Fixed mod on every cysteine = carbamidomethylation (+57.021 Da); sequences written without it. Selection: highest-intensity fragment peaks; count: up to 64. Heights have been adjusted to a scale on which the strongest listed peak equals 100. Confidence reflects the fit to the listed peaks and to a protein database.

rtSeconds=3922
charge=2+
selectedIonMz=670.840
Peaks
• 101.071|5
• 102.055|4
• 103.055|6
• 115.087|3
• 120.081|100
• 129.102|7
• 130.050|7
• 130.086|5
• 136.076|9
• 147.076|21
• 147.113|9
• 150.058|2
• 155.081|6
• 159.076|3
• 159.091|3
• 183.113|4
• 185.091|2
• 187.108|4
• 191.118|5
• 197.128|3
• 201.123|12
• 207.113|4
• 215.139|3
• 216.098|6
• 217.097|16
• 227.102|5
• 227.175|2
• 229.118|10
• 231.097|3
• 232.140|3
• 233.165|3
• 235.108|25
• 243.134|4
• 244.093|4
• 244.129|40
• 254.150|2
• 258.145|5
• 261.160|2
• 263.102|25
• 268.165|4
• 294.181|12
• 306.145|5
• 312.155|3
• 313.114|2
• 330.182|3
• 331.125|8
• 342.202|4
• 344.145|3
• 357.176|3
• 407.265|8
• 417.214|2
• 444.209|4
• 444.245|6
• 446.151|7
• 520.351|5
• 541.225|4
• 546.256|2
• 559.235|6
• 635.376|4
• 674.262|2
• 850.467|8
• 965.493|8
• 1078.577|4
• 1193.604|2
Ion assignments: y1 +K at 147.113, y2 +F at 294.181, y3 +L at 407.265, y4 +L at 520.351, y5 +D at 635.376, y7 +SQ at 850.467, y8 +D at 965.493, y9 +L at 1078.577, y10 +D at 1193.604, b2 +FD at 263.102, y1-18 at 129.102, y1-17 at 130.086, a2 at 235.108, internal-DL-28 at 201.123, internal-SQ at 216.098, internal-LL at 227.175, internal-DL at 229.118, internal-LF-28 at 233.165, internal-QD at 244.093, internal-LF at 261.160, internal-DSQ-18 at 313.114, internal-DSQ at 331.125, internal-DLL at 342.202, internal-DLD at 344.145, internal-QDL at 357.176, internal-LDSQ at 444.209, internal-DSQD at 446.151, immonium Q at 101.071, immonium F at 120.081
Ranked matches: {"FDLDSQDLLFK": "99%"}
Modified residues: none
Monoisotopic mass: 1339.6660 Da
Matched intensity: 59%
Backbone bonds with an ion: 9 of 10
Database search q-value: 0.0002
Source protein: DNA-directed RNA polymerase subunit omega (rpoZ, Q31MH9)
Taxon: Synechococcus elongatus

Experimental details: This one is from Synechococcus elongatus PCC 7942 = FACHB-805. Isolated thylakoid membranes digested in-solution with trypsin (Rapigest, ammonium bicarbonate), C18 StageTip desalting; nanoLC-MS/MS on a Q Exactive in data-dependent top-10 mode; label-free quantification in Progenesis QI. Sample conditions: strain: PCC 7942; material: isolated thylakoid membranes; genotype: wild type; medium: BG11; treatment: growth light (40 µmol photons m-2 s-1); time: 14 days. Protease for the digest: trypsin. Instrument | Q Exactive.